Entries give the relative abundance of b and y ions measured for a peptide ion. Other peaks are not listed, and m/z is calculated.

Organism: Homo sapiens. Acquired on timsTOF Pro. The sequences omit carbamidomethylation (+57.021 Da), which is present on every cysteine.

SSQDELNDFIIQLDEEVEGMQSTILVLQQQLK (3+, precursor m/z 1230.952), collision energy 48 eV
388.255;0.627 [y3]
516.314;1.000 [y4]
547.199;0.603 [b5]
644.373;0.615 [y5]
660.284;0.675 [b6]
757.457;0.771 [y6]
774.326;0.121 [b7]
856.525;0.880 [y7]
889.353;0.651 [b8]
969.609;0.735 [y8]
1082.693;0.591 [y9]
1149.506;0.615 [b10]
1183.741;0.783 [y10]
1262.590;0.627 [b11]
1270.773;0.121 [y11]
1398.832;0.253 [y12]
1401.751;0.108 [y24 2+]

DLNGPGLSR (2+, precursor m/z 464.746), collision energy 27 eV
375.235;0.154 [y3]
400.183;0.166 [b4]
432.257;0.090 [y4]
529.309;1.000 [y5]
586.331;0.384 [y6]
667.341;0.193 [b7]
700.374;0.560 [y7]
754.373;0.196 [b8]
813.458;0.186 [y8]

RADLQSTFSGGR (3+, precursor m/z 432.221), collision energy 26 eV
343.172;0.146 [b3]
376.194;1.000 [y4]
456.257;0.731 [b4]
523.262;0.175 [y5]
584.315;0.034 [b5]
624.310;0.377 [y6]
671.347;0.410 [b6]
711.342;0.328 [y7]
772.395;0.179 [b7]

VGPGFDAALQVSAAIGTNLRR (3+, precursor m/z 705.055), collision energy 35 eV
311.171;0.536 [b4]
458.240;0.268 [b5]
486.291;0.556 [y9 2+]
529.807;0.634 [y10 2+]
579.341;1.000 [y11 2+]
643.370;0.438 [y12 2+]
644.304;0.327 [b7]
699.912;0.418 [y13 2+]
715.341;0.909 [b8]
735.431;0.634 [y14 2+]
770.950;0.451 [y15 2+]
828.463;0.654 [y16 2+]
829.500;0.248 [y7]
901.997;0.902 [y17 2+]
930.508;0.549 [y18 2+]
971.574;0.307 [y9]
1007.545;0.601 [y20 2+]

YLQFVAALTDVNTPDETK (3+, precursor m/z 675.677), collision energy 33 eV
277.155;1.000 [b2]
295.145;0.546 [y5 2+]
377.203;0.592 [y3]
405.213;0.546 [b3]
492.230;0.715 [y4]
552.282;0.769 [b4]
560.262;0.477 [y10 2+]
589.283;0.515 [y5]
651.350;0.954 [b5]
690.330;0.485 [y6]
722.387;0.323 [b6]
793.424;0.323 [b7]
804.373;0.954 [y7]
903.442;0.169 [y8]
1018.469;0.562 [y9]
1119.516;0.185 [y10]
1122.583;0.592 [b10]

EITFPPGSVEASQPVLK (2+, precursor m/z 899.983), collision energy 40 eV
344.182;0.569 [b3]
456.318;1.000 [y4]
491.250;0.358 [b4]
742.377;0.066 [b7]
742.446;0.380 [y7]
871.488;0.343 [y8]
1211.663;0.416 [y12]
1308.716;0.204 [y13]
1539.769;0.314 [b15]

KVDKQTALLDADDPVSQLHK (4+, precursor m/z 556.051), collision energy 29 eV
284.172;0.790 [y2]
343.198;0.832 [b3]
404.737;0.723 [y7 2+]
471.293;0.613 [b4]
556.819;0.815 [b10 2+]
592.338;0.681 [b11 2+]
612.346;0.462 [y5]
612.796;0.252 [y11 2+]
649.851;1.000 [b12 2+]
808.468;0.286 [y7]
923.495;0.185 [y8]